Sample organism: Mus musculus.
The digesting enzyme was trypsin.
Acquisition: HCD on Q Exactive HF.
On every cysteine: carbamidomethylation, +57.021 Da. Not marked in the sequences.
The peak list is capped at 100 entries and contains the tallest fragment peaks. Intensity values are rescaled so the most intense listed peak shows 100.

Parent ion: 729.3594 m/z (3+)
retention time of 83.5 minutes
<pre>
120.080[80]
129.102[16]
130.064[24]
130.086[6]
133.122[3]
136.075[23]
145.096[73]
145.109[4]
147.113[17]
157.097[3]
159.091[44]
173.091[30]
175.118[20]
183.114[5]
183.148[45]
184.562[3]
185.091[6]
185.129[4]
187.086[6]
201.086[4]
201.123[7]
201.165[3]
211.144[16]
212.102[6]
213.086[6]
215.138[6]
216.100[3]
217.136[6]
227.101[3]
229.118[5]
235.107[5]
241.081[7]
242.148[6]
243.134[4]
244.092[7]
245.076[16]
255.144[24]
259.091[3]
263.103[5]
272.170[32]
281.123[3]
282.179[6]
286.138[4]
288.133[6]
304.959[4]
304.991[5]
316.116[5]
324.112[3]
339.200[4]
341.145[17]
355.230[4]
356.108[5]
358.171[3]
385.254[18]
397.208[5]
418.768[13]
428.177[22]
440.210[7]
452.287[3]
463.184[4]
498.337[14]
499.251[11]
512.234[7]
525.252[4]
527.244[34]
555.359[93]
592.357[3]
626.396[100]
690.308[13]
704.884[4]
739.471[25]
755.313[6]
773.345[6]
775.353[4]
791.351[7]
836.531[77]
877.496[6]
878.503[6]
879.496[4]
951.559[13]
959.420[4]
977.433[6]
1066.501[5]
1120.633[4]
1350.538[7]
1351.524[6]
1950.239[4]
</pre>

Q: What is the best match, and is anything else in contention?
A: SPNEVYTWEEDPLAGIIPR - 99%

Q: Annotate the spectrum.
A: Y immonium at 136.075; a2 at 157.097; W immonium at 159.091; y1 at 175.118; internal-PL-CO at 183.148; b2 at 185.091; internal-LA at 185.129; internal-EV-CO at 201.123; internal-PL at 211.144; internal-PN at 212.102; internal-DP at 213.086; internal-EV at 229.118; internal-EE-H2O at 241.081; internal-LAG at 242.148; internal-NE at 244.092; internal-ED at 245.076; y2-NH3 at 255.144; internal-EE at 259.091; y2 at 272.170; b3-H2O at 281.123; internal-PLA at 282.179; internal-TW at 288.133; internal-PLAG at 339.200; internal-PNE at 341.145; internal-LAGI at 355.230; y3 at 385.254; internal-DPLA at 397.208; y8²⁺ at 418.768; b4 at 428.177; internal-PNEV at 440.210; internal-PLAGI at 452.287; y4 at 498.337; a5 at 499.251; b5 at 527.244; y5 at 555.359; y6 at 626.396; b6 at 690.308; y7 at 739.471; b7-H2O at 773.345; b7 at 791.351; y8 at 836.531; y9 at 951.559; b8-H2O at 959.420; b8 at 977.433; b11 at 1350.538

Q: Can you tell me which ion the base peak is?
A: m/z 626.396, ion y6, the last 6 residues (AGIIPR), charge 1+.

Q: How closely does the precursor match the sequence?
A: Referenced to the computed m/z of 729.3637, the error is -5.8 ppm.